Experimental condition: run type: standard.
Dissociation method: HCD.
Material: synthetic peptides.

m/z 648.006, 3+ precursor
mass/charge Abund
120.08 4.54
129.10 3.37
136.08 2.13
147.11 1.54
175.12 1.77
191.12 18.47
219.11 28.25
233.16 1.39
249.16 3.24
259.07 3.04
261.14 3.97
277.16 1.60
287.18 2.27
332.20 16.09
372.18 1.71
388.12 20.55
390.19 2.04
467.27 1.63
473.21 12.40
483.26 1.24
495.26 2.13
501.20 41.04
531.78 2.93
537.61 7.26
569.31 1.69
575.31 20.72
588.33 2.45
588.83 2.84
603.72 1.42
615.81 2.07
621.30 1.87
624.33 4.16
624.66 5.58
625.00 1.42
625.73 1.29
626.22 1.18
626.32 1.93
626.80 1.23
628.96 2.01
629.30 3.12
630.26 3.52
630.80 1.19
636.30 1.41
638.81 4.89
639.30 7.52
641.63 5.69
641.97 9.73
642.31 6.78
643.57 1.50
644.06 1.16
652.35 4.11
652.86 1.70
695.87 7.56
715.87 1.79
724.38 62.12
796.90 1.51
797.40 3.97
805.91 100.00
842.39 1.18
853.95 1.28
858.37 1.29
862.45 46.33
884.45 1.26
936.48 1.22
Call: AFIYGSQLSEHQRIHR, firm
Modified residues: none
Molecular formula: C86H132N28O24
Intensity explained: 68%
Peak labels: imm. F (120.08) | imm. Y (136.08) | y1 (175.12) | a2 (191.12) | b2 (219.11) | internal IY-CO (249.16) | internal IY (277.16) | b3 (332.20) | a4 (467.27) | b4 (495.26) | y8(2+) (531.78) | y13(3+) (537.61) | y14(3+) (575.31) | y9(2+) (588.33) | y9(2+) 13C (588.83) | y15(3+) (624.33) | y15(3+) 13C (624.66) | y10(2+) (652.35) | y11(2+) (695.87) | y12-NH3(2+) (715.87) | y12(2+) (724.38) | y13-H2O(2+) (796.90) | y13-NH3(2+) (797.40) | y13(2+) (805.91) | y14(2+) (862.45) | b15(2+) (884.45)